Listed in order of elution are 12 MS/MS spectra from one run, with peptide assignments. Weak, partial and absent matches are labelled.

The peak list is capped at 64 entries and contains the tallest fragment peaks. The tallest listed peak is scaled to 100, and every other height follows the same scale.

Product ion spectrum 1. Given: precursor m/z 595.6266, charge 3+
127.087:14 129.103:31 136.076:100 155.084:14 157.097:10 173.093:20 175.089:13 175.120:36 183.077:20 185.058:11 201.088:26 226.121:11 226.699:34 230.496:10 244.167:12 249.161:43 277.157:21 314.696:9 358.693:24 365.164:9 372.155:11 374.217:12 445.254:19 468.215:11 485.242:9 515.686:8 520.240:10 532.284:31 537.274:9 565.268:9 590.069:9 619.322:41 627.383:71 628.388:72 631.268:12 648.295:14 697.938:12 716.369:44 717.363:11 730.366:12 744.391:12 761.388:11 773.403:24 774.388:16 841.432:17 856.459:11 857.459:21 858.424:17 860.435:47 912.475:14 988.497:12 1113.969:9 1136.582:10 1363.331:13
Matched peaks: y(1) at 175.120, y(3) at 374.217, y(4) at 445.254, y(5) at 532.284, y(6) at 619.322, y(7) at 716.369, y(7)^2 at 358.693, y(8) at 773.403, y(9) at 860.435, y(11) at 1136.582, b(2) at 277.157, b(4) at 520.240, b(5) at 648.295, b(6) at 761.388, b(5)-17 at 631.268, a(2) at 249.161, int. GP-28 at 127.087, int. GP at 155.084, int. NEQ at 372.155, int. LNEQ at 485.242, imm Y at 136.076
Match: YLNEQLYSGPSSAAQR via the M+1 peak
Confidence in the match: confident, 99%
From protein: Ribosomal RNA-processing protein 8 (RRP8, O43159)
Protein positions: 253-268
Protein's organism: Homo sapiens
Order not shown by the fragments: Y1-L2, N3-E4, A14-Q15

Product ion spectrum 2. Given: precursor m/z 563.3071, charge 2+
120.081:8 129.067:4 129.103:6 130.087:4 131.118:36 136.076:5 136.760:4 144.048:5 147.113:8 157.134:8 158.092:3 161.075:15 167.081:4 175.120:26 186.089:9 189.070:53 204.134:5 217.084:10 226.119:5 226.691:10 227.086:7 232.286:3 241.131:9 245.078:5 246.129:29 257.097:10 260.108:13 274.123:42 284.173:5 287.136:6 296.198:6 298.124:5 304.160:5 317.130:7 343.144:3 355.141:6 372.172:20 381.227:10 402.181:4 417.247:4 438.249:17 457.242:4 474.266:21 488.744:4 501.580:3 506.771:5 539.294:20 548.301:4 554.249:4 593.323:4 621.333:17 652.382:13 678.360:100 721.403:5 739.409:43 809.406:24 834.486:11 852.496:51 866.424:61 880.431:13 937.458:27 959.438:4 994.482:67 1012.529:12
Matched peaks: y(1) at 147.113, y(2) at 284.173, y(3) at 381.227, y(4) at 438.249, y(5) at 539.294, y(6) at 652.382, y(7) at 739.409, y(8) at 852.496, y(9) at 1012.529, y(9)^2 at 506.771, b(2) at 274.123, y(1)-18 at 129.103, y(1)-17 at 130.087, y(7)-18 at 721.403, y(8)-18 at 834.486, a(2) at 246.129
Match: LC(cam)LSLTGPHK
Confidence in the match: confident, 99%
From protein: Protein RRP5 homolog (PDCD11, Q14690)
Protein positions: 1217-1226
Protein's organism: Homo sapiens
Order not shown by the fragments: none

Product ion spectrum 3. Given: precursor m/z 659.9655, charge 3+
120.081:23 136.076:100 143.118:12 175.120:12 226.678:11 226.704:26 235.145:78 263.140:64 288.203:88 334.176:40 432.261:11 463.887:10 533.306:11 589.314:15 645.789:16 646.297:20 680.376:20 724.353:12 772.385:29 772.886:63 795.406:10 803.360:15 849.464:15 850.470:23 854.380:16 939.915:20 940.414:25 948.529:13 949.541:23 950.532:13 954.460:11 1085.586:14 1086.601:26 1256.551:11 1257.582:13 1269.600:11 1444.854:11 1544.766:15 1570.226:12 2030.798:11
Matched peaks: y(1) at 175.120, y(4) at 432.261, y(5) at 533.306, y(6) at 680.376, y(7) at 795.406, y(11)^2 at 645.789, y(14)^2 at 803.360, y(17)^2 at 939.915, imm F at 120.081, y(17)^2 M+1 at 940.414
Match: VGDTSLDPNDFDFTVTGR and a sodium ion in place of a proton (+21.982 Da), position not fixed by the fragments
Confidence in the match: tentative, 40%
Runners-up: another sequence or form (tentative, 60%)

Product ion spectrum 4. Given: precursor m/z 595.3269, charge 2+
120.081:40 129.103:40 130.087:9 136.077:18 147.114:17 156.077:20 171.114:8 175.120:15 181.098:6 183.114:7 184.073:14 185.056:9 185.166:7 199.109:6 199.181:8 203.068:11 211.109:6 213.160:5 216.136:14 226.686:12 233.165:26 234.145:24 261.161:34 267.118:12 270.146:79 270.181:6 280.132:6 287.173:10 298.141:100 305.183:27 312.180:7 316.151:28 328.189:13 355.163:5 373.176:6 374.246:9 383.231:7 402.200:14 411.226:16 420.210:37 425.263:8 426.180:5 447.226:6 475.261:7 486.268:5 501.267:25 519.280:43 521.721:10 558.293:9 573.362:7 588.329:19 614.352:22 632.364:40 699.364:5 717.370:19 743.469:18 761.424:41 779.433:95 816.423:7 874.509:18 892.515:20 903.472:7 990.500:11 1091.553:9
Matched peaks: y(1) at 147.114, y(2) at 234.145, y(3) at 305.183, y(4) at 420.210, y(5) at 519.280, y(6) at 632.364, y(7) at 779.433, y(8) at 892.515, b(2) at 185.056, b(3) at 298.141, b(4) at 411.226, b(5) at 558.293, y(1)-18 at 129.103, y(1)-17 at 130.087, y(2)-18 at 216.136, y(3)-18 at 287.173, y(4)-18 at 402.200, y(5)-18 at 501.267, y(6)-18 at 614.352, y(7)-18 at 761.424, y(8)-18 at 874.509, b(3)-18 at 280.132, a(3) at 270.146, a(4) at 383.231, int. S(-h2o)L at 183.114, int. LV-28 at 185.166, int. LV at 213.160, int. IF-28 at 233.165, int. IF at 261.161, int. LVD at 328.189, int. VDAS at 373.176, int. LIF at 374.246, imm F at 120.081
Match: DS(-h2o)LIFLVDASK
Confidence in the match: doubtful, 30%
Runners-up: D(-h2o)SLIFLVDASK (doubtful, 25%); another sequence or form (tentative, 45%)
The peaks do not settle the modification site.

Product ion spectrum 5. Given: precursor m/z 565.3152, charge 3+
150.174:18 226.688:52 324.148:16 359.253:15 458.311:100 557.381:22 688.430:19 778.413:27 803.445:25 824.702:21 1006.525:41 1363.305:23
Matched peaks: y(4) at 458.311, y(5) at 557.381, y(7) at 803.445, b(7) at 778.413, b(9) at 1006.525
Match: LIHALDDLDMVAIVR
Confidence in the match: fairly confident, 90%
From protein: X-ray repair cross-complementing protein 5 (XRCC5, P13010)
Protein positions: 380-394
Protein's organism: Homo sapiens
Order not shown by the fragments: L1-D7, A12-R15

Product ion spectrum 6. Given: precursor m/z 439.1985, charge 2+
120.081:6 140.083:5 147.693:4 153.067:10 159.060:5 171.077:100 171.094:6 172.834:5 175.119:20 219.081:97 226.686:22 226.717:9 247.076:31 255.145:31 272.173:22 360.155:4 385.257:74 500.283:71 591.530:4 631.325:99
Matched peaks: y(1) at 175.119, y(2) at 272.173, y(3) at 385.257, y(4) at 500.283, y(5) at 631.325, b(2) at 247.076, y(2)-17 at 255.145, a(2) at 219.081
Match: DMMDLPR
Confidence in the match: confident, 99%
From protein: Replication protein A 14 kDa subunit (RPA3, P35244)
Protein positions: 3-9
Protein's organism: Homo sapiens
Order not shown by the fragments: D1-M2

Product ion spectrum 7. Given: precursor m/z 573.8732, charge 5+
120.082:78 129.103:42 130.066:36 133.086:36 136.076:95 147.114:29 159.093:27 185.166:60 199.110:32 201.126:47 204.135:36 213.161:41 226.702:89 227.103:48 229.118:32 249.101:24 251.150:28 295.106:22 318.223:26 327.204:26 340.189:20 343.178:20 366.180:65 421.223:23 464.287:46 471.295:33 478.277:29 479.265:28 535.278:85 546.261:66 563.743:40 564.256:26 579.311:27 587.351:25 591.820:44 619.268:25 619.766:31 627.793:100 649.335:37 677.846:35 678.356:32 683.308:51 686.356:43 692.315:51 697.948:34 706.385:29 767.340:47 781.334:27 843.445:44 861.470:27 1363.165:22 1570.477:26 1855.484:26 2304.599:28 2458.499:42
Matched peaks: y(1) at 147.114, y(2) at 204.135, y(4) at 464.287, y(5) at 579.311, y(9)^2 at 546.261, y(10)^2 at 627.793, y(11)^2 at 692.315, b(2) at 229.118, b(3) at 366.180, b(4) at 479.265, b(6) at 706.385, b(7) at 843.445, b(9)^2 at 535.278, b(10)^2 at 591.820, b(11)^2 at 649.335, b(12)^2 at 677.846, y(1)-18 at 129.103, y(11)-18^2 at 683.308, a(2) at 201.126, int. PE-28 at 199.110, int. PE at 227.103, int. HI at 251.150, int. PEL at 340.189, int. HINL at 478.277, imm F at 120.082, imm Y at 136.076
Match: VEHINLHPELDGQEYVVEFDFLGK and a calcium ion in place of two protons (+37.947 Da), position not fixed by the fragments
Confidence in the match: fairly confident, 90%
From protein: DNA topoisomerase 1 (TOP1, P11387)
Protein positions: 509-532
Protein's organism: Homo sapiens

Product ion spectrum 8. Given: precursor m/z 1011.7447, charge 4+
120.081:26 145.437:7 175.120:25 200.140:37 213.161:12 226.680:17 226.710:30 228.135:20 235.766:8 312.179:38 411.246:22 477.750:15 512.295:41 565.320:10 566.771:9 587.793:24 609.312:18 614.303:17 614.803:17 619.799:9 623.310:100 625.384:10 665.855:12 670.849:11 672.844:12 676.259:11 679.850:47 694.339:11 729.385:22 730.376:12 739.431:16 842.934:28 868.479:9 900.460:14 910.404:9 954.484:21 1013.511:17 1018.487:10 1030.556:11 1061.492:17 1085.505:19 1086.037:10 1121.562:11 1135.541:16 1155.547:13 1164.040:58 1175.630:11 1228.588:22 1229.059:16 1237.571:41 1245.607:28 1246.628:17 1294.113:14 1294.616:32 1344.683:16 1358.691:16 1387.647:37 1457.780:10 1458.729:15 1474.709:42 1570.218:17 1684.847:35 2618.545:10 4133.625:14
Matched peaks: y(1) at 175.120, y(2) at 312.179, y(3) at 411.246, y(4) at 512.295, y(5) at 625.384, y(6) at 739.431, y(8) at 1030.556, y(12) at 1387.647, y(12)^2 at 694.339, y(13) at 1474.709, y(15) at 1684.847, y(15)^2 at 842.934, y(21)^2 at 1135.541, y(22)^2 at 1164.040, y(23)^2 at 1237.571, y(24)^2 at 1294.113, b(2) at 228.135, b(9) at 1061.492, b(10)^2 at 587.793, b(11) at 1245.607, b(11)^2 at 623.310, b(12) at 1358.691, b(12)^2 at 679.850, b(13) at 1457.780, b(13)^2 at 729.385, y(8)-17 at 1013.511, y(20)-17^2 at 1085.505, y(23)-17^2 at 1229.059, b(11)-17 at 1228.588, b(11)-18^2 at 614.303, b(11)-17^2 at 614.803, b(12)-18^2 at 670.849, a(2) at 200.140, int. LV at 213.161, imm F at 120.081, y(24)^2 M+1 at 1294.616
Match: QVFAENKDEIALVLFGT(-h2o)DGTDNPLSGGDQYQNITVHR
Confidence in the match: doubtful, 25%
Runners-up: QVFAENKDEIALVLFGTDGT(-h2o)DNPLSGGDQYQNITVHR (doubtful, 25%); QVFAENKDEIALVLFGTD(-h2o)GTDNPLSGGDQYQNITVHR (doubtful, 20%); QVFAENKDEIALVLFGTDGTD(-h2o)NPLSGGDQYQNITVHR (doubtful, 20%)
The peaks do not settle the modification site.
From protein: X-ray repair cross-complementing protein 5 (XRCC5, P13010)
Protein positions: 45-81
Protein's organism: Homo sapiens

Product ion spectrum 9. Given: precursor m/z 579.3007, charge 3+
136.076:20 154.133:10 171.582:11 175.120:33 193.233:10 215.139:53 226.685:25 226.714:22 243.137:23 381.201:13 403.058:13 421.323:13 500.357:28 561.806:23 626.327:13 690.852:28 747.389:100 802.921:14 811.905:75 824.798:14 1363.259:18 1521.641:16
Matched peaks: y(1) at 175.120, y(4) at 500.357, y(10)^2 at 561.806, y(11)^2 at 626.327, y(12)^2 at 690.852, y(13)^2 at 747.389, y(14)^2 at 811.905, b(2) at 243.137, y(14)-18^2 at 802.921, a(2) at 215.139
Match: IELEEMGPSLDLVLR with a sodium ion in place of a proton (+21.982 Da) (unlocalised)
Confidence in the match: fairly confident, 90%
From protein: Ribosome production factor 2 homolog (RPF2, Q9H7B2)
Protein positions: 212-226
Protein's organism: Homo sapiens

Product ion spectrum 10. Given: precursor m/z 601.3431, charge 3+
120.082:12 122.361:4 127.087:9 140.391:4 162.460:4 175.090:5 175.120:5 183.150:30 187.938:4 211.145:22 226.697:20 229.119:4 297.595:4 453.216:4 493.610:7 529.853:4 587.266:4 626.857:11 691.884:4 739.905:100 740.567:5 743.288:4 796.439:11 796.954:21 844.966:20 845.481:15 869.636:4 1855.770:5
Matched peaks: y(1) at 175.120, y(14)^2 at 739.905, y(15)^2 at 796.439, y(16)^2 at 844.966, b(2) at 211.145, a(2) at 183.150
Match: LPIPEYALSLGLAVAPR with a sodium ion in place of a proton (+21.982 Da); the site is not settled
Confidence in the match: tentative, 40%
Runners-up: another sequence or form (tentative, 60%)

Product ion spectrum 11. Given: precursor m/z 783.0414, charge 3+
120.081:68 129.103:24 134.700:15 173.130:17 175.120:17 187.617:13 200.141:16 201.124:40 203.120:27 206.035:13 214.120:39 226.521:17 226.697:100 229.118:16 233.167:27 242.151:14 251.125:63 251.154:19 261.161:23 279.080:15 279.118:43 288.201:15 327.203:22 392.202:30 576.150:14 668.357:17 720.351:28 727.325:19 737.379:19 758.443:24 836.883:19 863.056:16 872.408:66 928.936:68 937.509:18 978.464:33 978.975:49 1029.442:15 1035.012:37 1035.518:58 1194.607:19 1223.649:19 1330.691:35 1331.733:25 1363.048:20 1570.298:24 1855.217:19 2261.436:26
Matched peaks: y(1) at 175.120, y(6) at 720.351, y(14)^2 at 836.883, y(16)^2 at 928.936, y(17)^2 at 978.464, y(18)^2 at 1035.012, b(2) at 279.118, b(3) at 392.202, y(12)-18^2 at 727.325, a(2) at 251.125, imm F at 120.081, y(17)^2 M+1 at 978.975, y(18)^2 M+1 at 1035.518
Match: FMLVLASNLPEQFDC(cam)AINSR, carrying a sodium ion in place of a proton (+21.982 Da) at an undetermined site
Confidence in the match: doubtful, 30%
Runners-up: another sequence or form (leaning, 70%)

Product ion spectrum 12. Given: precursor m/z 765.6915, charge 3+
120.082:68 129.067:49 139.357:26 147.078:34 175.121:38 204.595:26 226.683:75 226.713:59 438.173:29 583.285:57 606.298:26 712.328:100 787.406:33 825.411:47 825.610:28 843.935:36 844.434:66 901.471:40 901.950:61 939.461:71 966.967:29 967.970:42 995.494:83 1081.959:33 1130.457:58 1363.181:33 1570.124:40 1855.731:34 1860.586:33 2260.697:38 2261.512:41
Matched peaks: y(1) at 175.121, y(5) at 583.285, y(6) at 712.328, y(7) at 825.411, y(8) at 939.461, y(14)^2 at 787.406, y(15)^2 at 843.935, y(16)^2 at 901.471, y(17)^2 at 966.967, y(18)^2 at 995.494, b(11) at 1130.457, a(2) at 147.078, imm F at 120.082, y(15)^2 M+1 at 844.434
Match: SSMGMDISAIDLINIESFSSR and a sodium ion in place of a proton (+21.982 Da), position not fixed by the fragments
Confidence in the match: fairly confident, 90%
From protein: Nucleolar protein 56 (NOP56, O00567)
Protein positions: 250-270
Protein's organism: Homo sapiens

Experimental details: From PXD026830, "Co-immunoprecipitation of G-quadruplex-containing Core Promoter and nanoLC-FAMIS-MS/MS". In terms of species, the sample is from Homo sapiens. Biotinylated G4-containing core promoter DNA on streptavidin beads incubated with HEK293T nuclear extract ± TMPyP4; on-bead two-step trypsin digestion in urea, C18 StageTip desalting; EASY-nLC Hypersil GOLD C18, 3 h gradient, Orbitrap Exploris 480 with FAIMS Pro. Sample details: strain: HEK293T; material: nuclear extract; extract: pull-down with biotinylated G4-containing core promoter DNA; treatment: vehicle (DMSO). The protease here was trypsin. Peptides were fragmented with HCD and the spectra were recorded on Orbitrap Exploris 480.